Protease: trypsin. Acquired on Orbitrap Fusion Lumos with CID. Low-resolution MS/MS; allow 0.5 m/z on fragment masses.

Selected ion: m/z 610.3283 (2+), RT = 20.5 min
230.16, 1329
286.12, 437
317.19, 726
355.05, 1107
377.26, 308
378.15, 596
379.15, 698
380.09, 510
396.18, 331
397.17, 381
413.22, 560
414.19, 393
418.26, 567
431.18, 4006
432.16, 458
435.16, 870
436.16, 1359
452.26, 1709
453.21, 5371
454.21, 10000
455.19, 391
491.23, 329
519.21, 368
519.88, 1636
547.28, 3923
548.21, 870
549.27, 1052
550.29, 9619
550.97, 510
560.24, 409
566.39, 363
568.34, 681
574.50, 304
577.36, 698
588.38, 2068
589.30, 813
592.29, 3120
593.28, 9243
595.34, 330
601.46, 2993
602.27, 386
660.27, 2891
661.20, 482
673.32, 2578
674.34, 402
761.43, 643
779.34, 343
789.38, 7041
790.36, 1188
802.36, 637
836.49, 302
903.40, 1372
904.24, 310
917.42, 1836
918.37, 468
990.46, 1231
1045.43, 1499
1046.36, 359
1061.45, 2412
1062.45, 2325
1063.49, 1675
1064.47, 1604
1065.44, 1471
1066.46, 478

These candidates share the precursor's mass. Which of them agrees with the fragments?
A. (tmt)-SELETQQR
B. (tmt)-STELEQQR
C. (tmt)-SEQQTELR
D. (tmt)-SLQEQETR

Candidate B.

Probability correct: 0.99
Matched peaks: 431.18 = y3, 560.24 = y4, 673.32 = y5, 802.36 = y6, 903.40 = y7, 452.26 = y7(2+), 317.19 = b1, 418.26 = b2, 547.28 = b3, 660.27 = b4, 789.38 = b5, 917.42 = b6, 1045.43 = b7, 286.12 = y2-NH3, 413.22 = y3-H2O, 519.21 = a3, 761.43 = a5, 601.46 = parent-H2O(2+), 432.16 = y3 M+1, 548.21 = b3 M+1, 661.20 = b4 M+1, 674.34 = y5 M+1, 790.36 = b5 M+1, 904.24 = y7 M+1, 918.37 = b6 M+1, 1046.36 = b7 M+1